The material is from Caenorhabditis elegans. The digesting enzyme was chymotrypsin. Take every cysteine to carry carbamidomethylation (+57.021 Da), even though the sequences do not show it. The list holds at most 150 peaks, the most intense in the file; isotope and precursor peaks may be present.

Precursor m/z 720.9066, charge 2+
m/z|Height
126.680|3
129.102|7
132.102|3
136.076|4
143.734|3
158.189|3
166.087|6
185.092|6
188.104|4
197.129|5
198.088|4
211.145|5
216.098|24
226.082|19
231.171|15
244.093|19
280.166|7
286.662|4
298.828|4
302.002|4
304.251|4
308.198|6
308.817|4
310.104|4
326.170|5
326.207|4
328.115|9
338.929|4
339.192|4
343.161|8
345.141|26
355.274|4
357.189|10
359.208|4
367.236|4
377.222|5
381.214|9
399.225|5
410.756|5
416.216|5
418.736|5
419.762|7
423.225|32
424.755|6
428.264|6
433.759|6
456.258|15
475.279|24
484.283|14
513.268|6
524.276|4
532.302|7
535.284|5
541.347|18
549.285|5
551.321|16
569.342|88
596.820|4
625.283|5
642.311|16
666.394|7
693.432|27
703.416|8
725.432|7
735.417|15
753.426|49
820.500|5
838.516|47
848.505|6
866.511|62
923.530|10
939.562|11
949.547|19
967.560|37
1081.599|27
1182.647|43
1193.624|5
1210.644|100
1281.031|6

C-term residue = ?
Leucine or isoleucine, L/I.

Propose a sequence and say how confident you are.
AERVLPSITNEVL, almost certain

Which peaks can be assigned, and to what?
132.102 [y1], 185.092 [internal PS], 188.104 [internal TN-CO], 198.088 [internal TN-H2O], 211.145 [internal LP], 216.098 [internal TN], 226.082 [internal NE-H2O], 231.171 [y2], 244.093 [internal NE], 343.161 [internal NEV], 345.141 [internal TNE], 357.189 [b3], 399.225 [internal PSIT], 416.216 [internal SITN], 424.755 [b8-H2O 2+], 428.264 [a4], 433.759 [b8 2+], 456.258 [b4], 475.279 [b9-H2O 2+], 484.283 [b9 2+], 513.268 [internal PSITN], 532.302 [b10-H2O 2+], 541.347 [a5], 569.342 [b5], 596.820 [b11-H2O 2+], 642.311 [internal PSITNE], 666.394 [b6], 725.432 [a7], 735.417 [b7-H2O], 753.426 [b7], 838.516 [a8], 848.505 [b8-H2O], 866.511 [b8], 939.562 [a9], 949.547 [b9-H2O], 967.560 [b9], 1081.599 [b10], 1182.647 [a11], 1193.624 [b11-NH3], 1210.644 [b11]

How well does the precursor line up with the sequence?
Taking 720.9065 as the calculated m/z, the error equals +0.2 ppm.

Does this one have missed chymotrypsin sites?
Missed cleavages: none.